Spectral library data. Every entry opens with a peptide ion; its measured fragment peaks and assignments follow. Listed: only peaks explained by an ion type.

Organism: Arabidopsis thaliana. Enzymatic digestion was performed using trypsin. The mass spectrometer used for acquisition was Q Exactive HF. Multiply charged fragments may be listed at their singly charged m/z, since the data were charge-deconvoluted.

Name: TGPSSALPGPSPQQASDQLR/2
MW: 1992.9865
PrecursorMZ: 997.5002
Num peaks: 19
325.150 2 b4-H2O
343.160 2 b4
416.261 2 y3
456.249 1 PSSAL internal
483.219 7 b6-H2O
501.230 5 b6
596.304 13 b7-H2O
618.321 1 y5
689.359 1 y6
768.389 1 b9
1042.527 5 y9
1226.618 9 y11
1283.635 5 y12
1380.686 100 y13
1493.770 12 y14
1564.816 2 y15
1651.836 1 y16
1835.923 2 y18
1993.990 7 p
Probability correct: 0.99

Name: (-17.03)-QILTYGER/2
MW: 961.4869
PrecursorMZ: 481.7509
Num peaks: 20
74.061 4 imm(T)
86.097 100 imm(L/I)
136.076 11 imm(Y)
175.119 20 y1
187.144 14 LT-CO internal
197.128 35 a2
215.139 17 LT internal
225.123 7 b2
313.151 4 y5^2
338.207 12 b3
344.156 4 y3-NH3
360.687 5 y6-H2O^2
361.183 66 y3
421.244 19 b4-H2O
439.255 17 b4
472.749 6 p-H2O^2
507.223 3 y4-NH3
524.246 69 y4
625.294 62 y5
738.378 7 y6
Probability correct: 0.99

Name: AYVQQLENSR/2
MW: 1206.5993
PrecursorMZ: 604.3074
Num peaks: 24
86.097 9 imm(L/I)
101.072 6 imm(Q)
136.076 32 imm(Y)
175.119 6 y1
207.113 79 a2
228.134 28 VQ internal
235.107 100 b2
235.142 7 YV-CO internal
257.124 5 QQ internal
262.151 5 y2
263.139 4 YV internal
334.175 14 b3
356.195 6 VQQ internal
376.194 17 y3
437.724 8 y7^2
505.237 32 y4
618.320 50 y5
728.370 7 y6-H2O
729.356 11 y6-NH3
746.380 67 y6
856.424 40 y7-H2O
857.415 24 y7-NH3
874.437 75 y7
973.505 45 y8
Probability correct: 0.99

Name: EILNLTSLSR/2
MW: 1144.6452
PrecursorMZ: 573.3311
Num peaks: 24
84.045 6 imm(E-H2O)
86.097 100 imm(L/I)
102.056 7 a1
175.119 12 y1
183.113 5 SL-H2O internal
199.181 11 IL-CO internal
200.139 9 LN-CO internal
201.124 7 SL internal
215.139 92 a2
225.124 8 b2-H2O
227.175 5 IL internal
228.134 27 LN internal
243.134 43 b2
262.151 39 y2
338.206 9 b3-H2O
356.217 6 b3
452.252 5 b4-H2O
462.267 31 y4
563.315 69 y5
565.338 8 b5-H2O
676.396 36 y6
773.411 8 y7-NH3
790.440 67 y7
903.526 61 y8
Probability correct: 0.99